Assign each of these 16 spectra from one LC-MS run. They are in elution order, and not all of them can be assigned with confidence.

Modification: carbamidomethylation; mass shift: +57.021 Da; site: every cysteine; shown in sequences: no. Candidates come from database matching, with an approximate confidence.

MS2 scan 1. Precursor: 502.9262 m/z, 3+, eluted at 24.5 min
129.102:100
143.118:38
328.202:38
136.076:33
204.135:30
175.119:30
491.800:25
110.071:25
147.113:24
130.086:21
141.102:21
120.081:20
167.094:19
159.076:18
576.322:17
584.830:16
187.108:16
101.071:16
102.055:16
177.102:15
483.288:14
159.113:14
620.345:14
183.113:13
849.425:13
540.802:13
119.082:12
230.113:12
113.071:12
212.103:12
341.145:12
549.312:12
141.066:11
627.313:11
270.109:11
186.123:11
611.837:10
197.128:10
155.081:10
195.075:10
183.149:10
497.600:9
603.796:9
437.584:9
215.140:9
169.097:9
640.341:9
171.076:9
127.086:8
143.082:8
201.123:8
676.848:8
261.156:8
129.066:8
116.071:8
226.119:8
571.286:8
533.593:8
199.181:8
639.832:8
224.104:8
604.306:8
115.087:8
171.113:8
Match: TQSVEITKTDAEGK
P(correct): 90%
What each peak is:
ion	m/z
immonium Q	101.071
immonium E	102.055
y1-H2O	129.102
y1-NH3	130.086
y1	147.113
y3++	167.094
y2-H2O	186.123
y2-NH3	187.108
y2	204.135
b2-H2O	212.103
b2	230.113
y8	849.425

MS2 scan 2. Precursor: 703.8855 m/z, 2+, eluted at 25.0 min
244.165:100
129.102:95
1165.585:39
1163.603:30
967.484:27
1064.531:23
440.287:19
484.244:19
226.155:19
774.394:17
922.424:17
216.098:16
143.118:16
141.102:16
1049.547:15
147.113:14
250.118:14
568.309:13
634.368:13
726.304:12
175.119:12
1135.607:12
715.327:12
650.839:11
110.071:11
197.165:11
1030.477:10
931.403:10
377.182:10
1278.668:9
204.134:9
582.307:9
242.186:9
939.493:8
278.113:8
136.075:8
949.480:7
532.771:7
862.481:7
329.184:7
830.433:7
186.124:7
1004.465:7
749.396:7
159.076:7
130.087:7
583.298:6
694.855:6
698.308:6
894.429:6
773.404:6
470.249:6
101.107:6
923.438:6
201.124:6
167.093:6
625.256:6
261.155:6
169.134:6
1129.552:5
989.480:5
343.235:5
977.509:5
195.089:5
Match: KITSDLDGHPVPK
P(correct): 99%
What each peak is:
ion	m/z
a1	101.107
immonium H	110.071
y1-H2O	129.102
y1-NH3	130.087
y1	147.113
int. GH-CO	167.093
int. GH	195.089
y2-H2O	226.155
b2	242.186
y2	244.165
b3	343.235
y4	440.287
b9++	484.244
b10++	532.771
b11++	582.307
y11++	583.298
y6	634.368
y7	749.396
b7	773.404
b8	830.433
y8	862.481
a9	939.493
b9-H2O	949.480
b9	967.484
y9	977.509
b10	1064.531
a11	1135.607
b11	1163.603
y11	1165.585
y12	1278.668

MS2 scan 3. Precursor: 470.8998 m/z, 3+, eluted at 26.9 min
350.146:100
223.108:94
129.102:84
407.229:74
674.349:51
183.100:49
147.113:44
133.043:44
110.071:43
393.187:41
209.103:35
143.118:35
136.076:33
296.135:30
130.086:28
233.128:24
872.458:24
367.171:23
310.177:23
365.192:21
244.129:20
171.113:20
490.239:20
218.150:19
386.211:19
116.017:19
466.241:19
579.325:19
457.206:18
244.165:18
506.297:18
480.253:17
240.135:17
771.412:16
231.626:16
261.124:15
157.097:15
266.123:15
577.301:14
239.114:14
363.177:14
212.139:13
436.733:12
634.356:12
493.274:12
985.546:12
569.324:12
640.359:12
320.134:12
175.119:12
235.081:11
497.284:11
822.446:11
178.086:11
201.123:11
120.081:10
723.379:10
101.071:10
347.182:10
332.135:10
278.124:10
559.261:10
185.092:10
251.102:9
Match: SYETQKPPFDAK
P(correct): 99%
What each peak is:
ion	m/z
immonium Q	101.071
immonium F	120.081
y1-H2O	129.102
y1-NH3	130.086
immonium Y	136.076
y1	147.113
y2-NH3	201.123
y2	218.150
a2	223.108
b2	251.102
int. PPFD	457.206
y4	480.253
y5	577.301
y6	674.349

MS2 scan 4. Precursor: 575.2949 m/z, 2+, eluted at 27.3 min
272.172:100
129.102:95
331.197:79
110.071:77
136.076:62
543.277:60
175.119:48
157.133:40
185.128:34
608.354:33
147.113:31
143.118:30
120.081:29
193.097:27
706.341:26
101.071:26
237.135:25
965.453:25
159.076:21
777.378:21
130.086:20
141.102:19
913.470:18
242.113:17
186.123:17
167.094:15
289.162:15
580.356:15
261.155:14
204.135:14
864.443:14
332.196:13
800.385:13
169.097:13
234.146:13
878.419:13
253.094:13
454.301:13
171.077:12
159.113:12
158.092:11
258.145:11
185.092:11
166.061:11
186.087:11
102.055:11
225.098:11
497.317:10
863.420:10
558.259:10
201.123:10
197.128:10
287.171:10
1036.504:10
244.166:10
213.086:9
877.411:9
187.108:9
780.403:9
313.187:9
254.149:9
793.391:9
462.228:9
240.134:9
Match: LASTAYPDPSK
P(correct): 99%
What each peak is:
ion	m/z
y1-H2O	129.102
y1-NH3	130.086
immonium Y	136.076
y1	147.113
a2	157.133
b2	185.128
y2	234.146
a3	244.166
b3-H2O	254.149
y3-H2O	313.187
y3	331.197
y5	543.277
y6	706.341
y7	777.378
y8	878.419
y9	965.453
y10	1036.504

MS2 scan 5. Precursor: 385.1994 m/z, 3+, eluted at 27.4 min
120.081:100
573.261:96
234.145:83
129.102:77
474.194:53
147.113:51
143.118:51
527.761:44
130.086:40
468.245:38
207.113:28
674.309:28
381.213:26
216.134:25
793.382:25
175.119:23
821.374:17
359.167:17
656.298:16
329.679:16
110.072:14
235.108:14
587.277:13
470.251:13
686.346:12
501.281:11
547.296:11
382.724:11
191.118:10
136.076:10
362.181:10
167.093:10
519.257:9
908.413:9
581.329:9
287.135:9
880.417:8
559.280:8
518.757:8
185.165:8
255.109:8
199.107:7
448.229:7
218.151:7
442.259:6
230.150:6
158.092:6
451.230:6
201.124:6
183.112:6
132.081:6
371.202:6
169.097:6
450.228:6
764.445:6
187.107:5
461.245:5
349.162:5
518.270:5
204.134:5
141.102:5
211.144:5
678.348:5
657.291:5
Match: VDRSDLSFSK
P(correct): 99%
What each peak is:
ion	m/z
immonium F	120.081
y1-H2O	129.102
y1-NH3	130.086
y1	147.113
int. LS-H2O	183.112
a2	187.107
int. LS	201.124
int. SF-CO	207.113
y2-H2O	216.134
y2	234.145
int. SF	235.108
b5++	287.135
int. DRS	359.167
b3	371.202
y3	381.213
y8-H2O++	461.245
y4	468.245
y8++	470.251
int. DRSD	474.194
y9-H2O++	518.757
y9-H2O++ isotope	519.257
y9++	527.761
b5	573.261
y5	581.329
y6-H2O	678.348
b6	686.346

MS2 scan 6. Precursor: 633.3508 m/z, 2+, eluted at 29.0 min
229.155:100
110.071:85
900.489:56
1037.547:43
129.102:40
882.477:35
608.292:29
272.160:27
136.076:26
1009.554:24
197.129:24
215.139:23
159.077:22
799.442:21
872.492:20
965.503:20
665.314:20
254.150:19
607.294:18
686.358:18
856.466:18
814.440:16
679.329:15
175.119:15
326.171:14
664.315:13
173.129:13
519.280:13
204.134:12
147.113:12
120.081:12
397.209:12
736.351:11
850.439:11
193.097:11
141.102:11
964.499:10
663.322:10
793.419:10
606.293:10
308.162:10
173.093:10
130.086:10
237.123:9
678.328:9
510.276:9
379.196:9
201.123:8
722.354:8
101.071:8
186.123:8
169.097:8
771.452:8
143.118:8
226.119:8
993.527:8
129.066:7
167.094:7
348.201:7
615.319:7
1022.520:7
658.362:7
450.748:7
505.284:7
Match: NRGSSLALTHPL
P(correct): 90%
What each peak is:
ion	m/z
immonium H	110.071
y2	229.155
int. SLA-H2O	254.150
int. SLA	272.160
b6++	308.162
y3-H2O	348.201
b9++	450.748
b10-H2O++	510.276
b10++	519.280
b6	615.319
a7	658.362
b7	686.358
b8	799.442
a9	872.492
b9-H2O	882.477
b9	900.489
a10	1009.554
b10	1037.547

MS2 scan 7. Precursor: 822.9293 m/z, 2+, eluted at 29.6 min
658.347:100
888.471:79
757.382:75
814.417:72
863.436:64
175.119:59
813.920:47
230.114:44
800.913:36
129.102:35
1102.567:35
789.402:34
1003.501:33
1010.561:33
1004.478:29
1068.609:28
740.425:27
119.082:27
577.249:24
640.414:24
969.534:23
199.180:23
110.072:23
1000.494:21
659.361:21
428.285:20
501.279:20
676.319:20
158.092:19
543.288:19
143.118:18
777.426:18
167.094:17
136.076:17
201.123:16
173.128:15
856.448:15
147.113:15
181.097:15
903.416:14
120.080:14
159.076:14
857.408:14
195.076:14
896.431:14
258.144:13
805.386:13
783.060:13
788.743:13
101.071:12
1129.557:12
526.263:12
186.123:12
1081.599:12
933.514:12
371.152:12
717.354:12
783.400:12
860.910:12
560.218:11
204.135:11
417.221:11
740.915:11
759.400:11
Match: VTEGRVDVLVCNAGR
P(correct): 99%
What each peak is:
ion	m/z
y1-NH3	158.092
a2	173.128
y1	175.119
b2	201.123
y4	417.221
b5-NH3	526.263
b5	543.288
y5-NH3	560.218
y5	577.249
y12++	658.347
y6	676.319
b7	757.382
y7	789.402
precursor-H2O++	813.920
precursor-NH3++	814.417
b8	856.448
y8	888.471
b9	969.534
y9	1003.501
b10	1068.609
y10	1102.567

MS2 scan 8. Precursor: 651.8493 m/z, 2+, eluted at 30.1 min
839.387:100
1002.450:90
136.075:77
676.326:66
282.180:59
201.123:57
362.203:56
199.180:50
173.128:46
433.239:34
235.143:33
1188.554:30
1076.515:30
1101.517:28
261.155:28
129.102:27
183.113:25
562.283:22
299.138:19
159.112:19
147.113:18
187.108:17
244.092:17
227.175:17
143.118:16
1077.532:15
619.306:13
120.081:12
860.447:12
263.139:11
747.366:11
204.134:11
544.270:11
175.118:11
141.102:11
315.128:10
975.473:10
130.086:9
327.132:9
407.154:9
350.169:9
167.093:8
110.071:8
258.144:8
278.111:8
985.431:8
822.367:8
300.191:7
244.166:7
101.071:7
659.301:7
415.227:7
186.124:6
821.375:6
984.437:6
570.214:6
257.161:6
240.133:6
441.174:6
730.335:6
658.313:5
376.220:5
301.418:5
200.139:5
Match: LITDLQDQTQK
P(correct): 90%
What each peak is:
ion	m/z
immonium Q	101.071
y1-H2O	129.102
y1-NH3	130.086
y1	147.113
a2	199.180
b2	227.175
y2-H2O	257.161
y2-NH3	258.144
y3	376.220
y5	619.306
y6-NH3	730.335
y6	747.366
y7	860.447
y8	975.473
y9	1076.515
Probably mixed in: ISVYYNEATGGK, charge 2, m/z 651.32; its peaks: b2 201.123, y2 204.134, y3 261.155, b3 300.191, y4 362.203, y5 433.239, y6 562.283, y7 676.326, y8 839.387, y9 1002.450, y10 1101.517, y11 1188.554

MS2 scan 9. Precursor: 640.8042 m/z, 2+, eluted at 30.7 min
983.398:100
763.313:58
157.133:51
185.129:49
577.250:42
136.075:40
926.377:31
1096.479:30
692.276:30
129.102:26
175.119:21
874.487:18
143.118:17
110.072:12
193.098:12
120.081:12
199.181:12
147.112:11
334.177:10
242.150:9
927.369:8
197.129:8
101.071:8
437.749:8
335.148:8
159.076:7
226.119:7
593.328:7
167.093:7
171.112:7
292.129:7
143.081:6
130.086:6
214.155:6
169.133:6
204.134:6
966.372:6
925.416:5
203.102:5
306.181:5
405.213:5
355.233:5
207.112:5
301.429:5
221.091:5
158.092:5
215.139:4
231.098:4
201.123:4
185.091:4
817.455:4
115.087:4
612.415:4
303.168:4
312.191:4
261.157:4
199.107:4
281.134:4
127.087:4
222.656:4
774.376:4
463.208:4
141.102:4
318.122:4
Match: ALLGYADNQCR
P(correct): 99%
What each peak is:
ion	m/z
immonium Q	101.071
immonium Y	136.075
int. LG-CO	143.118
a2	157.133
y1-NH3	158.092
int. LG	171.112
y1	175.119
b2	185.129
int. GY-CO	193.098
int. GY	221.091
int. GYA	292.129
y2-NH3	318.122
int. LGY	334.177
y2	335.148
b4	355.233
int. LGYA	405.213
y3	463.208
y4	577.250
y5	692.276
y6	763.313
y7	926.377
y8-NH3	966.372
y8	983.398
y9	1096.479

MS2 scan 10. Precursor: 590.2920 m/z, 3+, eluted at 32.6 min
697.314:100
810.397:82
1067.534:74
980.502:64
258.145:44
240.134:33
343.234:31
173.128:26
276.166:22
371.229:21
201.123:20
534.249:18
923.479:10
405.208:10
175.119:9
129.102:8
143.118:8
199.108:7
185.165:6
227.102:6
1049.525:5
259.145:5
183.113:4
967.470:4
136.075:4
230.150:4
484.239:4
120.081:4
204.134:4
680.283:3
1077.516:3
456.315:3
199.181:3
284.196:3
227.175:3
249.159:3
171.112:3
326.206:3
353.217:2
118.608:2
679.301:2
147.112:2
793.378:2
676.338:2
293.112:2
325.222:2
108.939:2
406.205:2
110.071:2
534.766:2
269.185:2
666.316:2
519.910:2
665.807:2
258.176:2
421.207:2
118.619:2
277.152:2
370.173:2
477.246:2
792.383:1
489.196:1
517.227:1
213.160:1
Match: VIPEFDTPGHAQSWGK
P(correct): 90%
What each peak is:
ion	m/z
immonium H	110.071
immonium F	120.081
y1-H2O	129.102
y1	147.112
a2	185.165
y2	204.134
b2	213.160
y4	477.246
y9++	484.239
y10++	534.766
y12++	665.807
y6	676.338
y9	967.470
Probably mixed in: ISGLIYEETR, charge 2, m/z 590.82; its peaks: y1 175.119, b2 201.123, b3 258.145, y2 276.166, b4 371.229, y3 405.208, y4 534.249, y5 697.314, y6 810.397, y7 923.479, y8 980.502, y9 1067.534

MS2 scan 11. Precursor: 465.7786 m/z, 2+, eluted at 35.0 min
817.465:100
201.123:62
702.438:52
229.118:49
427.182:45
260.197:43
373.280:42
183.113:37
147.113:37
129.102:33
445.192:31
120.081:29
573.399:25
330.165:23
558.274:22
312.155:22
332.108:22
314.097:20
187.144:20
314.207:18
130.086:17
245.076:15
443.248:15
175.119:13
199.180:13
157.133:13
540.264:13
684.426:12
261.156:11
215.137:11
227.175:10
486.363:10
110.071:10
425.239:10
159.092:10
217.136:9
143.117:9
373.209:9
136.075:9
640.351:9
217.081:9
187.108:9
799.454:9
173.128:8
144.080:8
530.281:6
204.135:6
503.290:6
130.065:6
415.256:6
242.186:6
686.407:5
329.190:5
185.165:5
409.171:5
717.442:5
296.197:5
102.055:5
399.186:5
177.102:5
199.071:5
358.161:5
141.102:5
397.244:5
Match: LDESILLK
P(correct): 99%
What each peak is:
ion	m/z
immonium E	102.055
y1-H2O	129.102
y1-NH3	130.086
y1	147.113
int. ES-H2O	199.071
int. IL-CO	199.180
a2	201.123
int. ES	217.081
int. IL	227.175
b2	229.118
y2-H2O	242.186
int. DE	245.076
y2	260.197
int. SIL-H2O	296.197
int. DES-H2O	314.097
int. SIL	314.207
a3	330.165
int. DES	332.108
b3	358.161
y3	373.280
b4-H2O	427.182
int. ESIL	443.248
b4	445.192
y4	486.363
a5	530.281
b5-H2O	540.264
b5	558.274
y5	573.399
y6-H2O	684.426
y6	702.438
y7-H2O	799.454
y7	817.465

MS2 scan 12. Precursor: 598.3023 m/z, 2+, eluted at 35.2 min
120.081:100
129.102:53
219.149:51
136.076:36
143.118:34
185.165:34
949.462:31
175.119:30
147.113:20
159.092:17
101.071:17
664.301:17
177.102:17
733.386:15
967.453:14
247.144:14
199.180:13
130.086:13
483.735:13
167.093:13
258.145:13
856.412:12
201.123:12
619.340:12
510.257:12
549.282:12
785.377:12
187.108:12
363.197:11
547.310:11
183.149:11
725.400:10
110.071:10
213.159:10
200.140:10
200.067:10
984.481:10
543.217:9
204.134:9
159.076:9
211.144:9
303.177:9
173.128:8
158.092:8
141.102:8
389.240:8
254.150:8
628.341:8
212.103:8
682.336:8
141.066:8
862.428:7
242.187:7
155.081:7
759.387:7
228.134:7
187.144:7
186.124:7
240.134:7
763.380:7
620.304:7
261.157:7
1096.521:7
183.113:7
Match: VFSEWSAIEK
P(correct): 99%
What each peak is:
ion	m/z
immonium F	120.081
y1-H2O	129.102
y1-NH3	130.086
y1	147.113
immonium W	159.092
a2	219.149
b2	247.144
y2-H2O	258.145
y3	389.240
y5	547.310
y6	733.386
y7	862.428
y8	949.462
y9	1096.521

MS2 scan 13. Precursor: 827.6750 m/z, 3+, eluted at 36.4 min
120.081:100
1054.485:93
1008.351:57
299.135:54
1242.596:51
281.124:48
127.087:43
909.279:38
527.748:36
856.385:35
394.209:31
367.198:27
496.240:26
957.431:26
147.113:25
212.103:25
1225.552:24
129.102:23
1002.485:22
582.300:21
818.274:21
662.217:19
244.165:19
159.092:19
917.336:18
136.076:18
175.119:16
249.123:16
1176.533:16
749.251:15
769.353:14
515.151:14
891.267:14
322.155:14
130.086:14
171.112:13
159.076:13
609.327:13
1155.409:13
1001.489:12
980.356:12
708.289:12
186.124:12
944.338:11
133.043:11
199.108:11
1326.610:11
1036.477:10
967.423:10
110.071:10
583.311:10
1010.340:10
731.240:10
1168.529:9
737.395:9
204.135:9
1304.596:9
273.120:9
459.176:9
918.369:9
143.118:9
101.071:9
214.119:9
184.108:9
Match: M[+15.9949]DHDFSCVFTGNPTSCIEGYK
P(correct): 98%
What each peak is:
ion	m/z
immonium H	110.071
immonium F	120.081
y1-H2O	129.102
y1-NH3	130.086
immonium C(cam)	133.043
immonium Y	136.076
y1	147.113
int. TG	159.076
int. PT-CO	171.112
int. NP-CO	184.108
int. PT	199.108
int. NP	212.103
int. FT	249.123
int. TGN	273.120
y3	367.198
y4	496.240
b4	515.151
y9++	527.748
y5	609.327
b5	662.217
b6-H2O	731.240
b6	749.251
y6	769.353
y7	856.385
b7-H2O	891.267
b7	909.279
y8	957.431
a8	980.356
b8	1008.351
y9-H2O	1036.477
y9	1054.485
b9	1155.409
y10	1168.529
y11	1225.552
y12	1326.610

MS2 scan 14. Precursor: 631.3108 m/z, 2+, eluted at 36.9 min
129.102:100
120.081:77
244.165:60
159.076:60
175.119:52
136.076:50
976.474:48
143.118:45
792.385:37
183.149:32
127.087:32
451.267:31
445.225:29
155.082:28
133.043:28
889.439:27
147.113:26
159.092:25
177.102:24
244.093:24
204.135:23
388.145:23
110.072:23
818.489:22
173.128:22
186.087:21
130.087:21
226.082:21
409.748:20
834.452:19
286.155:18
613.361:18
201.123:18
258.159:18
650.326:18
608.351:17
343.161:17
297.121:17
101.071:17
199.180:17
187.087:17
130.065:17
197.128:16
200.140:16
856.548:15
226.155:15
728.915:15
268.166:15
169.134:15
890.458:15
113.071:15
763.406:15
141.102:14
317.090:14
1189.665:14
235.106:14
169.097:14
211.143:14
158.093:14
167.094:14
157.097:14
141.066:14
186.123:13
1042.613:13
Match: VWSPPEDYRL
P(correct): 90%
What each peak is:
ion	m/z
immonium Y	136.076
immonium W	159.092
a2	258.159
b2	286.155
y7++	445.225
y3	451.267
y6	792.385
y7	889.439
y8	976.474

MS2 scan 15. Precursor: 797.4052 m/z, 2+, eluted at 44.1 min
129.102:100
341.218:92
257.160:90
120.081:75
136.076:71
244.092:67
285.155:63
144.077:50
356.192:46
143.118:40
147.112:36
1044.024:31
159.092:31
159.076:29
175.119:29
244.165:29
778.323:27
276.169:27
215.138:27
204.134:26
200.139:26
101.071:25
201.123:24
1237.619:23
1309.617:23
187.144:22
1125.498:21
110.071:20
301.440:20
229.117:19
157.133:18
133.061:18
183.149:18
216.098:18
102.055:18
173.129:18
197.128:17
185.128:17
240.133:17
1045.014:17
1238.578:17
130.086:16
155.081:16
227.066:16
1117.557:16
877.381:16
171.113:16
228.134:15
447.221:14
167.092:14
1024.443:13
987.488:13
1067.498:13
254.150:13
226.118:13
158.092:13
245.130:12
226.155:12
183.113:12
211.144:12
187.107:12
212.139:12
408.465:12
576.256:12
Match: DQLSDQYLELLEK
P(correct): 60%
Close rivals: anything else (40%)
What each peak is:
ion	m/z
immonium Q	101.071
immonium E	102.055
y1-H2O	129.102
y1-NH3	130.086
immonium Y	136.076
y1	147.112
a2	216.098
b2-NH3	227.066
b2	244.092
y10	1237.619

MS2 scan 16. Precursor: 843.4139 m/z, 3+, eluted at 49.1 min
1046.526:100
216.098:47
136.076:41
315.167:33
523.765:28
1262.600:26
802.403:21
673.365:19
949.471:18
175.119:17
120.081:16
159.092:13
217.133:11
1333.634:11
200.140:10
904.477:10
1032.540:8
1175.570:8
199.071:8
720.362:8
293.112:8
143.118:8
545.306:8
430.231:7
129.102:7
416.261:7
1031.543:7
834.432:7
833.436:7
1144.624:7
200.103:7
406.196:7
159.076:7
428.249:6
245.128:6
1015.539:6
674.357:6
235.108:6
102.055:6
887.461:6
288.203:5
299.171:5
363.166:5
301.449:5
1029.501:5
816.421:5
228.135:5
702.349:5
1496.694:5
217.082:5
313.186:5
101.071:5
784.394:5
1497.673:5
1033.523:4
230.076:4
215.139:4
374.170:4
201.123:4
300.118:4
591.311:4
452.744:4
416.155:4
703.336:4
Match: TNVLYELAQYASEPFEQEQLR
P(correct): 99%
What each peak is:
ion	m/z
immonium Q	101.071
immonium E	102.055
immonium F	120.081
immonium Y	136.076
int. AS	159.076
y1	175.119
b2-NH3	199.071
int. AQ	200.103
b2	216.098
int. SE	217.082
int. PF-CO	217.133
int. YA	235.108
int. PF	245.128
y2	288.203
int. YE	293.112
int. LAQ	313.186
b3	315.167
int. AQY	363.166
int. EPF	374.170
int. LYE	406.196
y3	416.261
b4	428.249
y8++	523.765
y4	545.306
b5	591.311
y5	673.365
b6-H2O	702.349
b6-NH3	703.336
b6	720.362
y6-H2O	784.394
y6	802.403
b7-NH3	816.421
b7	833.436
b7 isotope	834.432
b8-NH3	887.461
b8	904.477
y7	949.471
y8-NH3	1029.501
b9	1032.540
y8	1046.526
y9	1175.570
y10	1262.600
y11	1333.634
y12	1496.694

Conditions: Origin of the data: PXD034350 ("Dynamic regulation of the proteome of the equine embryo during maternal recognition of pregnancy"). organism=Equus caballus. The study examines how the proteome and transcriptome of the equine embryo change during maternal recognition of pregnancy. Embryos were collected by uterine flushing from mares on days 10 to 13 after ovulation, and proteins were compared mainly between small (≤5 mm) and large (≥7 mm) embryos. The sample: material: embryo (conceptus). The digestion used trypsin. Instrument: Q Exactive HF; fragmentation: HCD.